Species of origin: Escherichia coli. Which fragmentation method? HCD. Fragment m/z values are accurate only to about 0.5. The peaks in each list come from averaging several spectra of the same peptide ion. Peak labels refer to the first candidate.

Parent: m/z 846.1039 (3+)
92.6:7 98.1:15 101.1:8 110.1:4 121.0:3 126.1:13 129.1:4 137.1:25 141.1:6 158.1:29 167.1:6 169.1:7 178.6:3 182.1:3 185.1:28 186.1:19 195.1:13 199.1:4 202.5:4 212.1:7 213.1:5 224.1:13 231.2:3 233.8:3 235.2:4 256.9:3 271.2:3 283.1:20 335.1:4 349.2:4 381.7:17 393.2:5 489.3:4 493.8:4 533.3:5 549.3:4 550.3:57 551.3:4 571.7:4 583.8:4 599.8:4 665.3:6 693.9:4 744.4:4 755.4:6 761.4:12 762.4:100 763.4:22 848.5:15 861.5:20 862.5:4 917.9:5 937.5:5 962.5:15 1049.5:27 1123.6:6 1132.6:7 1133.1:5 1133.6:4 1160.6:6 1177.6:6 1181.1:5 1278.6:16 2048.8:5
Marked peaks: a2 or y1-NH3 at 158.1 | b2-NH3 at 169.1 | b3 at 283.1 | a6 at 550.3 | b11-NH3 at 1123.6
Leading candidate: NAPPPTK[+8.0142]PVETQTQSTVPDK[+8.0142]NDR
Probability: 90%
Explained intensity: 17%
Organism: Escherichia coli